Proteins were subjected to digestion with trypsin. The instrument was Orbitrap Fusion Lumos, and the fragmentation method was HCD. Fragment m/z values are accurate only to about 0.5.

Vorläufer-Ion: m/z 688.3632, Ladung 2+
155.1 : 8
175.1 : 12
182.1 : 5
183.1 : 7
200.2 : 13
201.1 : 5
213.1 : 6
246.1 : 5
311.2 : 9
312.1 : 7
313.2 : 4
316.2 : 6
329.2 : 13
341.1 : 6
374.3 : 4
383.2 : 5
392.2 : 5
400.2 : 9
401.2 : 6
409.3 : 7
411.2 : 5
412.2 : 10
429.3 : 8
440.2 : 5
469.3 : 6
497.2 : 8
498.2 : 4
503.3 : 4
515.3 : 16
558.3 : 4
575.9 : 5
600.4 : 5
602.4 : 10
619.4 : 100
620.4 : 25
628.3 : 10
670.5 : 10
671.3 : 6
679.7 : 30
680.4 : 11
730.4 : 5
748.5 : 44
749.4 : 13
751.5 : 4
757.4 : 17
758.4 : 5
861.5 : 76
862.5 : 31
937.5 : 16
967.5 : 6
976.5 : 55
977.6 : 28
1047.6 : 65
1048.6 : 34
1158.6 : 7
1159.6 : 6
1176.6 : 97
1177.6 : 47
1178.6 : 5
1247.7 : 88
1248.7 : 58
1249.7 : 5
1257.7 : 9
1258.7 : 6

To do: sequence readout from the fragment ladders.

The precursor at m/z 688.3632, charge 2+, has a neutral mass of 1374.712 Da.

y ladder, starting at 19.018 for water plus a proton, read from the C-terminus:
y1 175.1: +156.1 = R
y2 246.1: +71.0 = A
y3 409.3: +163.2 = Y
y5 619.4: +210.1 = maybe L/I + P; order not shown
y6 748.5: +129.1 = E
y7 861.5: +113.0 = L/I
y8 976.5: +115.0 = D
y9 1047.6: +71.1 = A
y10 1176.6: +129.0 = E
y11 1247.7: +71.1 = A
From: last y ion; to: whole peptide (MH+); difference: 128.0 = K/Q

b series, N-terminal end first, starting from the mass of a proton (1.007):
b2 200.2: +199.2 = maybe A + K/Q; order not shown
b3 329.2: +129.0 = E
b4 400.2: +71.0 = A
b5 515.3: +115.1 = D
b6 628.3: +113.0 = L/I
b7 757.4: +129.1 = E
b9 967.5: +210.1 = maybe L/I + P; order not shown
Subtracting water and the last b ion from MH+: 390.2 = a gap, left open

Reading, N- to C-terminus: (K/Q)AEADLE<gap 210.1>YAR (unresolved stretches are given as masses). L is written for L/I.

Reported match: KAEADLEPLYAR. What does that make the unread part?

210.1 = PL (calculated 210.137)
Calculated mass 1374.714 Da; observed 1374.712 Da.

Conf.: 0.99
What each peak is: 175.1 (y(1) +R); 246.1 (y(2) +A); 409.3 (y(3) +Y); 619.4 (y(5) +PL); 748.5 (y(6) +E); 861.5 (y(7) +L); 976.5 (y(8) +D); 1047.6 (y(9) +A); 1176.6 (y(10) +E); 1247.7 (y(11) +A); 200.2 (b(2) +KA); 329.2 (b(3) +E); 400.2 (b(4) +A); 515.3 (b(5) +D); 628.3 (b(6) +L); 757.4 (b(7) +E); 967.5 (b(9) +PL); 392.2 (y(3)-NH3); 602.4 (y(5)-NH3); 730.4 (y(6)-H2O); 1158.6 (y(10)-H2O); 182.1 (b(2)-H2O); 183.1 (b(2)-NH3); 311.2 (b(3)-H2O); 383.2 (b(4)-NH3); 497.2 (b(5)-H2O); 600.4 (a(6)); 679.7 (parent-H2O++); 620.4 (y(5) 13C); 749.4 (y(6) 13C); 758.4 (b(7) 13C); 862.5 (y(7) 13C); 977.6 (y(8) 13C); 1048.6 (y(9) 13C); 1177.6 (y(10) 13C); 1248.7 (y(11) 13C)